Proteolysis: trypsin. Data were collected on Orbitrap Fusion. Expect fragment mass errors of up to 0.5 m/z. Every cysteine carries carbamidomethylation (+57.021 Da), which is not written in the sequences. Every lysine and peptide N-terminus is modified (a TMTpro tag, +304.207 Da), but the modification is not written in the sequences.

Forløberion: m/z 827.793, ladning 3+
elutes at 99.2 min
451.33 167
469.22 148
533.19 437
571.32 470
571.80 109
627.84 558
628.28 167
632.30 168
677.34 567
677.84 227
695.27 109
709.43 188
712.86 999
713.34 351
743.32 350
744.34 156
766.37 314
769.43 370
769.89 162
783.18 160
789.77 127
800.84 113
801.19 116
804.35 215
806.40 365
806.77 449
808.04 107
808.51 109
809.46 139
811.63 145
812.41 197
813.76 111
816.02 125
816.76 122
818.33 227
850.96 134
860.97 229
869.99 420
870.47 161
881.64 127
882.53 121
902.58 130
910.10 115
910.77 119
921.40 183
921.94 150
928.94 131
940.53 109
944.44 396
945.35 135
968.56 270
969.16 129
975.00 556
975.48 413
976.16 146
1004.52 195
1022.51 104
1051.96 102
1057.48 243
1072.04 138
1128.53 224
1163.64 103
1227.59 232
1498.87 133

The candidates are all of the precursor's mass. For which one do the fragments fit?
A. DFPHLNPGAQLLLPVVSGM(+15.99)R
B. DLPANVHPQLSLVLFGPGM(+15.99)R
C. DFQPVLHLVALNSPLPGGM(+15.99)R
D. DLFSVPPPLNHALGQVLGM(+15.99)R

The answer is C, DFQPVLHLVALNSPLPGGM(+15.99)R.

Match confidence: near certain
Interpreted peaks:
mz,ion
712.86,b10(2+)
677.34,b9(2+) or b3-H2O
627.84,b8(2+)
975.00,b15(2+)
571.32,b7(2+)
533.19,y5
869.99,b13(2+)
944.44,y9
769.43,b11(2+)
743.32,y7
1057.48,y10
1227.59,y12
860.97,b13-H2O(2+)
1128.53,y11
1004.52,b6
744.34,y7 13C
945.35,y9 13C
695.27,b3
1022.51,y19-H2O(2+)
1051.96,b17(2+)